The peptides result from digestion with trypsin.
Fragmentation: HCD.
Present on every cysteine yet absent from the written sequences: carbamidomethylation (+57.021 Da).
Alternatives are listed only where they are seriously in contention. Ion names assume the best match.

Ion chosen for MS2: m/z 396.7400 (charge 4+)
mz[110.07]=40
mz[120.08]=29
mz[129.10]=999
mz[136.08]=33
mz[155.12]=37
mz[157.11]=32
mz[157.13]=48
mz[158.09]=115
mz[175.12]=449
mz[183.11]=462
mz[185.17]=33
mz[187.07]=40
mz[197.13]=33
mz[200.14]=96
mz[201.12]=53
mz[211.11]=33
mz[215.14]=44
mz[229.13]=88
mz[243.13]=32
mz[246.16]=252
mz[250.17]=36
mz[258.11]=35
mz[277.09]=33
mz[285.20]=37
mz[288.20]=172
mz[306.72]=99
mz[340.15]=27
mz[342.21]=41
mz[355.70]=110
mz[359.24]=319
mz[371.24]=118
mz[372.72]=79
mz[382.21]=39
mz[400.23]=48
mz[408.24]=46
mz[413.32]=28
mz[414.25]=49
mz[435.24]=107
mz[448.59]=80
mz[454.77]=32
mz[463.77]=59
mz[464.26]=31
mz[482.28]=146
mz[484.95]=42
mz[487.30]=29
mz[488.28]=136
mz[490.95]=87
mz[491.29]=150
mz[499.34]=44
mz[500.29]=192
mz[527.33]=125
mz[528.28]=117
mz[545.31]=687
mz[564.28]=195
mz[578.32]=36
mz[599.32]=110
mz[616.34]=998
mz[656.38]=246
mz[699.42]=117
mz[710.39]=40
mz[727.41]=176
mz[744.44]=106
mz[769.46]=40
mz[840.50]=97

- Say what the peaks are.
  y1	175.12
y2	246.16
y3	359.24
y4	488.28
y5	545.31
y6	616.34
y7	744.44
y7^2	372.72
y8^2	408.24
y13^3	490.95
b4	527.33
b6	769.46
b7	840.50
y1-H2O	157.11
y1-NH3	158.09
y2-NH3	229.13
y3-NH3	342.21
y5-NH3	528.28
y6-NH3	599.32
y7-NH3	727.41
a4	499.34
int(GE)	187.07
int(AK)	200.14
int(EL-CO)	215.14
int(EL)	243.13
int(AGE)	258.11
int(KR)	285.20
int(KRE)	414.25
y13^3 M+1	491.29

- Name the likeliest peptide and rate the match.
  LKRELEAKAGELAR
Posterior probability: 0.99

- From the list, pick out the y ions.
  y1, y2, y3, y4, y5, y6, y7, y8 and y13.